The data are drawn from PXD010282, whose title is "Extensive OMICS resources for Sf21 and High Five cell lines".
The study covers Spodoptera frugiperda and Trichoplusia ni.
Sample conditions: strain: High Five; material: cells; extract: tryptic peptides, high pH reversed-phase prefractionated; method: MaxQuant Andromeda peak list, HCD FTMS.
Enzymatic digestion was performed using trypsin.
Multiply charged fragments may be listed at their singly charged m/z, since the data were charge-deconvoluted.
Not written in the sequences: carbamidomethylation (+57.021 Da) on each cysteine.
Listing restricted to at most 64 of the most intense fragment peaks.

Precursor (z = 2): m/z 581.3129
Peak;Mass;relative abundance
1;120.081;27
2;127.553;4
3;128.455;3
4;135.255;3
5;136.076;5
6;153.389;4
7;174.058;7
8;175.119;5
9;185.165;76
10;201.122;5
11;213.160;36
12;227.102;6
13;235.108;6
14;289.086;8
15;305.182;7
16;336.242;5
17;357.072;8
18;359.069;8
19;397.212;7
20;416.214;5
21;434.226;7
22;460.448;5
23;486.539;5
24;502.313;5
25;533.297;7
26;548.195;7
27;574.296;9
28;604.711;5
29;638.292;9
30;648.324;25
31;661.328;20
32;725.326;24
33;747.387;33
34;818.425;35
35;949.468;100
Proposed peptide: VIMAVDVETGK (99%)
Modifications: none; Elemental formula: C50H88N12O17S; Calculated mass: 1160.6111 Da; Backbone bonds with an ion: 7 of 10; Protein: WD repeat-containing protein 55 homolog (LOC113501471, A0A7E5WE32); Species: Trichoplusia ni; Precursor neutral mass: 1160.611 Da
Peak identities: a_2 185.165, b_2 213.160, y_3 305.182, y_4-H2O 416.214, y_4 434.226, y_5 533.297, y_6 648.324, y_7 747.387, y_8 818.425, y_9 949.468